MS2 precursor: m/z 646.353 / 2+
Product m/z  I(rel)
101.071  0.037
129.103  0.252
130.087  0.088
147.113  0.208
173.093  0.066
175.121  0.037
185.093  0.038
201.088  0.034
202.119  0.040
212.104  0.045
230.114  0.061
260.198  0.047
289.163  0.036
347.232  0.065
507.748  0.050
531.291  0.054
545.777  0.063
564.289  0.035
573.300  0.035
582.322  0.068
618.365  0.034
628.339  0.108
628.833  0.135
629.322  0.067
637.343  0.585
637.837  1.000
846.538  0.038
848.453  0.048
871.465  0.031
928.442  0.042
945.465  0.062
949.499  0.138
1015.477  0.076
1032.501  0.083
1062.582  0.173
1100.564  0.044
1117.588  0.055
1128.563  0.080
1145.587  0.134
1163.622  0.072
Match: QTLTSREESLK, 99%
Mods: none; Formula: C53H94N16O21; Calculated mass: 1290.6779 Da; Explained intensity: 82%; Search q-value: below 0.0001; Protein: RND efflux system, outer membrane protein, NodT family (DVU_0062, Q72G01); Taxon: Nitratidesulfovibrio vulgaris; Stretches of unproven order: S5-E8
Labelled peaks: parent-NH3++ = 637.837, parent-H2O++ = 637.343, y1-H2O = 129.103, y1 = 147.113, y9 = 1062.582, y8 = 949.499, b10 = 1145.587, y1-NH3 = 130.087, b9 = 1032.501, b10-NH3 = 1128.563, b9-NH3 = 1015.477, y10 = 1163.622, y10++ = 582.322, y3 = 347.232, b8 = 945.465, b2 = 230.114, a10 = 1117.588, b9-H2O++ = 507.748, y7 = 848.453, y2 = 260.198, b2-H2O = 212.104, b8-NH3 = 928.442, a2 = 202.119, a1 = 101.071, b10++ = 573.300, b10-H2O++ = 564.289

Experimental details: Species listed for the study: Nitratidesulfovibrio vulgaris str. Hildenborough and Methanococcus maripaludis S2. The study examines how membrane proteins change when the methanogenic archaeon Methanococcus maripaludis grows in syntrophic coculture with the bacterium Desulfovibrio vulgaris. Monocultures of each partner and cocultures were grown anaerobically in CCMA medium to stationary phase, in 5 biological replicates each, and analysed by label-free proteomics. The sample: material: whole cells; medium: CCMA medium, anaerobic, 37 °C; time: stationary phase. The proteins were cleaved with trypsin. The measurements used Orbitrap Exploris 480 as the mass spectrometer and HCD for fragmentation.